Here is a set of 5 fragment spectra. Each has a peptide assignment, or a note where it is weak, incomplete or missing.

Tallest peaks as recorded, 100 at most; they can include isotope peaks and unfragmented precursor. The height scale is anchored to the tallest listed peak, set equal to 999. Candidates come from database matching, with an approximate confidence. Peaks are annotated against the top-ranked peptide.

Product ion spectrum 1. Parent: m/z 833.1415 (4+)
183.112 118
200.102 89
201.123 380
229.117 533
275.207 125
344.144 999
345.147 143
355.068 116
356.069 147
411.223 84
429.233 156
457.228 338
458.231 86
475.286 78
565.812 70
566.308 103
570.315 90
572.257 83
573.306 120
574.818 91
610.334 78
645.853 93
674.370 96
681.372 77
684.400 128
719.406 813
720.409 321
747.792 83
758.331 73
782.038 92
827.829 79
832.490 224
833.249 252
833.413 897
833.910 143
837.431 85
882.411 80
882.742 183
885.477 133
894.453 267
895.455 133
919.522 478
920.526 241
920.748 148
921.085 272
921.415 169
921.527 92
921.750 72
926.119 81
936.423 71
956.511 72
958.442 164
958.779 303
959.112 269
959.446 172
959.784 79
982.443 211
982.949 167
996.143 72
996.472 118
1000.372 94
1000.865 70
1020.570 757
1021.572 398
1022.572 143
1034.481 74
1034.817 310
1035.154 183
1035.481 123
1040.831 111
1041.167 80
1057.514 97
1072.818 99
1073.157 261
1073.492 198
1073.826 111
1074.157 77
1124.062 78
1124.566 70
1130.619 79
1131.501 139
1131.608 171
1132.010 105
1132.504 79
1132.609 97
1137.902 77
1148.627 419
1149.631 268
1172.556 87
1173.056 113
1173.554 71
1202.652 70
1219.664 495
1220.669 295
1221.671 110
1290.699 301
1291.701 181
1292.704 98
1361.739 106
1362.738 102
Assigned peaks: 275.21 = y2 +KK | 475.29 = y4 +AE | 719.41 = y6 +PF | 919.52 = y8 +SL | 1020.57 = y9 +T | 1148.63 = y10 +Q | 574.82 = y10²⁺ | 1219.66 = y11 +A | 610.33 = y11²⁺ | 1290.70 = y12 +A | 645.85 = y12²⁺ | 1361.74 = y13 +A | 681.37 = y13²⁺ | 1172.56 = y22²⁺ | 782.04 = y22³⁺ | 882.41 = y24³⁺ +WD | 920.75 = y25³⁺ +D | 958.44 = y26³⁺ +L | 996.14 = y27³⁺ +L | 1034.48 = y28³⁺ +D | 1072.82 = y29³⁺ +D | 229.12 = b2 +ID | 344.14 = b3 +D | 457.23 = b4 +L | 570.32 = b5 +L | 1130.62 = y10-H2O | 1131.61 = y10-NH3 | 565.81 = y10-H2O²⁺ | 566.31 = y10-NH3²⁺ | 201.12 = a2 | 429.23 = a4 | 200.10 = AQ internal | 573.31 = PFAEK internal | 345.15 = b3 M+1 | 458.23 = b4 M+1 | 720.41 = y6 M+1 | 882.74 = y24³⁺ M+1 | 920.53 = y8 M+1 | 921.09 = y25³⁺ M+1 | 921.42 = y25³⁺ M+2 | 921.75 = y25³⁺ M+3 | 958.78 = y26³⁺ M+1 | 959.11 = y26³⁺ M+2 | 959.45 = y26³⁺ M+3 | 996.47 = y27³⁺ M+1 | 1021.57 = y9 M+1 | 1022.57 = y9 M+2 | 1073.16 = y29³⁺ M+1 | 1073.49 = y29³⁺ M+2 | 1073.83 = y29³⁺ M+3 | 1132.61 = y10-NH3 M+1 | 1149.63 = y10 M+1 | 1173.06 = y22²⁺ M+1 | 1173.55 = y22²⁺ M+2 | 1220.67 = y11 M+1 | 1221.67 = y11 M+2 | 1291.70 = y12 M+1 | 1292.70 = y12 M+2 | 1362.74 = y13 M+1
Best hit: IDDLLDWDGPKS[Phospho]DTDTTAAAQTSLPFAEKK
Probability: 50%
Other contenders: IDDLLDWDGPKSDT[Phospho]DTTAAAQTSLPFAEKK (25%); IDDLLDWDGPKSDTDT[Phospho]TAAAQTSLPFAEKK (15%); IDDLLDWDGPKSDTDTT[Phospho]AAAQTSLPFAEKK (5%)

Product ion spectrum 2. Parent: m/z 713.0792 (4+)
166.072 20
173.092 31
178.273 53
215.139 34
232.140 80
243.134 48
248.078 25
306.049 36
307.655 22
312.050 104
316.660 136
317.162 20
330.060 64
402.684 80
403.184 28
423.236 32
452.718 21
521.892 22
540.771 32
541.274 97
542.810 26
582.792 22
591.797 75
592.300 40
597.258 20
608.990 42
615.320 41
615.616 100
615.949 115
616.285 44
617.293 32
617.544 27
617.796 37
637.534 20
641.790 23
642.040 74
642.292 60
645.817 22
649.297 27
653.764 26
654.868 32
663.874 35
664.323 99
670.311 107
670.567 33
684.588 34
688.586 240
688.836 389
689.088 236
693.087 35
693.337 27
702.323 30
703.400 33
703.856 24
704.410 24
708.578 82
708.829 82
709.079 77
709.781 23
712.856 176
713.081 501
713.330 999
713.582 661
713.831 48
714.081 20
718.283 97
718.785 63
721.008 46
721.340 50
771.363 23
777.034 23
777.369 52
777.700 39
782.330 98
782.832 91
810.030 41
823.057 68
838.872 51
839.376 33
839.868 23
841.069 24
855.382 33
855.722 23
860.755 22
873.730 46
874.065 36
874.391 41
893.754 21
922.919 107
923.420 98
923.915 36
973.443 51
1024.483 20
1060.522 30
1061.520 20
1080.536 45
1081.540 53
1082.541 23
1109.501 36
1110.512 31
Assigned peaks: 232.14 = y2 +GR | 316.66 = y5²⁺ +ERD | 402.68 = y7²⁺ +GD | 653.76 = y11²⁺ | 718.28 = y12²⁺ +E | 782.33 = y13²⁺ +K | 521.89 = y13³⁺ | 838.87 = y14²⁺ +I | 922.92 = y16²⁺ +PA | 615.62 = y16³⁺ | 973.44 = y17²⁺ +T | 649.30 = y17³⁺ | 721.01 = y19³⁺ +SK | 855.38 = y22³⁺ +HS[Phospho]V | 641.79 = y22⁴⁺ | 173.09 = b2 +TA | 423.24 = b4 +LH | 452.72 = b8²⁺ | 1109.50 = b20²⁺ | 243.13 = y4-H2O²⁺ | 307.66 = y5-H2O²⁺ | 1060.52 = b20-H3PO4²⁺ | 688.59 = prec-H3PO4⁴⁺ | 708.58 = prec-H2O⁴⁺ | 708.83 = prec-NH3⁴⁺ | 713.08 = prec⁴⁺ | 317.16 = y5²⁺ M+1 | 403.18 = y7²⁺ M+1 | 615.95 = y16³⁺ M+1 | 616.29 = y16³⁺ M+2 | 688.84 = prec-H3PO4⁴⁺ M+1 | 689.09 = prec-H3PO4⁴⁺ M+2 | 709.08 = prec-NH3⁴⁺ M+1 | 713.33 = prec⁴⁺ M+1 | 713.58 = prec⁴⁺ M+2 | 713.83 = prec⁴⁺ M+3 | 718.79 = y12²⁺ M+1 | 721.34 = y19³⁺ M+1 | 782.83 = y13²⁺ M+1 | 839.38 = y14²⁺ M+1 | 839.87 = y14²⁺ M+2 | 855.72 = y22³⁺ M+1 | 923.42 = y16²⁺ M+1 | 923.92 = y16²⁺ M+2
Best hit: TALHS[Phospho]VSKTPAIKEEEEDGDERDGR
Probability: 55%
Other contenders: TALHSVS[Phospho]KTPAIKEEEEDGDERDGR (40%)

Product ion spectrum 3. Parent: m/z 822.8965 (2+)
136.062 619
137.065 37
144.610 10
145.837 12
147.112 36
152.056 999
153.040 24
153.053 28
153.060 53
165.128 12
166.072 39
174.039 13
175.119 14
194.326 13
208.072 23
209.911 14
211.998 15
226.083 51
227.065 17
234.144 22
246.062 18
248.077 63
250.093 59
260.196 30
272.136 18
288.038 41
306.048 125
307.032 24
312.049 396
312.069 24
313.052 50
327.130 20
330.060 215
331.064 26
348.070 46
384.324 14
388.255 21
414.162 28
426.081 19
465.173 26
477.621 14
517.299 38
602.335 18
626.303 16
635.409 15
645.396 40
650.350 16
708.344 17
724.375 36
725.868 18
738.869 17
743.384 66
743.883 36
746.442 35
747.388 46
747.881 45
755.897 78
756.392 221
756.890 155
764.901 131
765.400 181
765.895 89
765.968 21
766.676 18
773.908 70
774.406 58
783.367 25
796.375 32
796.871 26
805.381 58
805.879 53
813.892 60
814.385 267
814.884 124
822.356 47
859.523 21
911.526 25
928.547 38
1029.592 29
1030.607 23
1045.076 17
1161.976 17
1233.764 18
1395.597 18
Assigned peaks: 147.11 = y1 +K | 260.20 = y2 +I | 388.26 = y3 +Q | 517.30 = y4 +E | 645.40 = y5 +K | 746.44 = y6 +T | 859.52 = y7 +L | 708.34 = y12²⁺ | 928.55 = y8-H3PO4 | 1029.59 = y9-H3PO4 | 602.34 = y11-H3PO4²⁺ | 327.13 = b3-NH3 | 414.16 = b4-NH3 | 773.91 = prec-H3PO4²⁺ | 813.89 = prec-H2O²⁺ | 814.39 = prec-NH3²⁺ | 774.41 = prec-H3PO4²⁺ M+1 | 814.88 = prec-NH3²⁺ M+1 | 1030.61 = y9-H3PO4 M+1
Best hit: QTNSSTS[Phospho]LTKEQIK
Probability: 70%
Other contenders: QTNSS[Phospho]TSLTKEQIK (15%); QTNSST[Phospho]SLTKEQIK (10%)

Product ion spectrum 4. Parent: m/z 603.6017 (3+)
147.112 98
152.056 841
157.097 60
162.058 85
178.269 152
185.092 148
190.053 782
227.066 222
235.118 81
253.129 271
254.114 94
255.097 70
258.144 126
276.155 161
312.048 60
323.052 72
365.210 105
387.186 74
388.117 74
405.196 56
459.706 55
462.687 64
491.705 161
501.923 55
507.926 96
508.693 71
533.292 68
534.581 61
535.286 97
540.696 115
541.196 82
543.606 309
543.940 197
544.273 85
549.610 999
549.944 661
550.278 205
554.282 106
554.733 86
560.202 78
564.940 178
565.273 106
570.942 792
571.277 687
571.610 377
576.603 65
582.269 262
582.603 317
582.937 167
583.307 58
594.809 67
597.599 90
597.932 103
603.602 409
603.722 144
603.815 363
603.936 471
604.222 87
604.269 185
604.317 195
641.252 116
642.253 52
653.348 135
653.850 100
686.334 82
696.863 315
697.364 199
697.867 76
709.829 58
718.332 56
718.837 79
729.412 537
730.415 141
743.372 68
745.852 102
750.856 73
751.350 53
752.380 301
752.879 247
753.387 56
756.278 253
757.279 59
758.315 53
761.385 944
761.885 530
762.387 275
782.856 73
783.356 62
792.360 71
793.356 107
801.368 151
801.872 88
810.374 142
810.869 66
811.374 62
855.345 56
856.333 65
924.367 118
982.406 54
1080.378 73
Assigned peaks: 147.11 = y1 +K | 276.16 = y2 +E | 405.20 = y3 +E | 533.29 = y4 +K | 729.41 = y6 +PV | 365.21 = y6²⁺ | 745.85 = y12²⁺ | 810.37 = y13²⁺ +E | 190.05 = b1 +[Acetyl]-M[Oxidation] | 1080.38 = b8 | 540.70 = b8²⁺ | 258.14 = y2-H2O | 387.19 = y3-H2O | 535.29 = y9-H3PO4²⁺ | 653.35 = y11-H3PO4²⁺ | 696.86 = y12-H3PO4²⁺ | 761.39 = y13-H3PO4²⁺ | 801.37 = y13-H2O²⁺ | 255.10 = b2-CH4SO | 388.12 = b3-H2O | 982.41 = b8-H3PO4 | 491.71 = b8-H3PO4²⁺ | 718.33 = b12-H3PO4²⁺ | 758.32 = b12-H2O²⁺ | 782.86 = b13-H3PO4²⁺ | 162.06 = a1 | 570.94 = prec-H3PO4³⁺ | 582.27 = prec-CH4SO³⁺ | 597.60 = prec-H2O³⁺ | 603.60 = prec³⁺ | 583.31 = PVKEE internal | 541.20 = b8²⁺ M+1 | 571.28 = prec-H3PO4³⁺ M+1 | 571.61 = prec-H3PO4³⁺ M+2 | 582.60 = prec-CH4SO³⁺ M+1 | 582.94 = prec-CH4SO³⁺ M+2 | 597.93 = prec-H2O³⁺ M+1 | 603.94 = prec³⁺ M+1 | 604.27 = prec³⁺ M+2 | 653.85 = y11-H3PO4²⁺ M+1 | 697.36 = y12-H3PO4²⁺ M+1 | 697.87 = y12-H3PO4²⁺ M+2 | 718.84 = b12-H3PO4²⁺ M+1 | 730.42 = y6 M+1 | 761.89 = y13-H3PO4²⁺ M+1 | 762.39 = y13-H3PO4²⁺ M+2 | 783.36 = b13-H3PO4²⁺ M+1 | 801.87 = y13-H2O²⁺ M+1 | 810.87 = y13²⁺ M+1 | 811.37 = y13²⁺ M+2
Best hit: [Acetyl]-M[Oxidation]ESVHS[Phospho]RDPVKEEK
Probability: 99%
Modified residues: acetylation on the N-terminus, oxidation on M1 and phosphorylation on S6; Theoretical neutral mass: 1807.7812 Da

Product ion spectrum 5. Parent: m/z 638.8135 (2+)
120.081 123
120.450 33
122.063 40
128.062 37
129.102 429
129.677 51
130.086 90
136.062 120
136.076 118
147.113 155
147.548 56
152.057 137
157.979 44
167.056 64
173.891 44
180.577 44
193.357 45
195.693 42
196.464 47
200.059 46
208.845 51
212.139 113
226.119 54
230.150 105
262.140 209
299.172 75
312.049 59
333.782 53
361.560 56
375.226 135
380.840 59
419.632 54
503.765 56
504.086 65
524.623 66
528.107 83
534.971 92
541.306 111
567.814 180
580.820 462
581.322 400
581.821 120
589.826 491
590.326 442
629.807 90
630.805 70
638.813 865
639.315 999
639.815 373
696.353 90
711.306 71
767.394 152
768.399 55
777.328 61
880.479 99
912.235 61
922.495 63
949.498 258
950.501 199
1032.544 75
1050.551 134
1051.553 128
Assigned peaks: 147.11 = y1 +K | 262.14 = y2 +D | 375.23 = y3 +L | 696.35 = y6 +SSF | 767.39 = y7 +A | 880.48 = y8 +L | 230.15 = b2 +KT | 129.10 = y1-H2O | 130.09 = y1-NH3 | 949.50 = y9-H3PO4 | 1050.55 = y10-H3PO4 | 212.14 = b2-H2O | 299.17 = b3-H3PO4 | 1032.54 = b10-H3PO4 | 589.83 = prec-H3PO4²⁺ | 629.81 = prec-H2O²⁺ | 638.81 = prec²⁺ | 120.08 = Imm-F | 590.33 = prec-H3PO4²⁺ M+1 | 639.32 = prec²⁺ M+1 | 639.82 = prec²⁺ M+2 | 768.40 = y7 M+1 | 950.50 = y9-H3PO4 M+1 | 1051.55 = y10-H3PO4 M+1
Best hit: KTS[Phospho]LASSFLDK
Probability: 98%
Modified residues: phosphorylation on S3; Theoretical neutral mass: 1275.6112 Da

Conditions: Species in the dataset: Saccharomyces cerevisiae and Homo sapiens. MS/MS acquired on Orbitrap Fusion Lumos.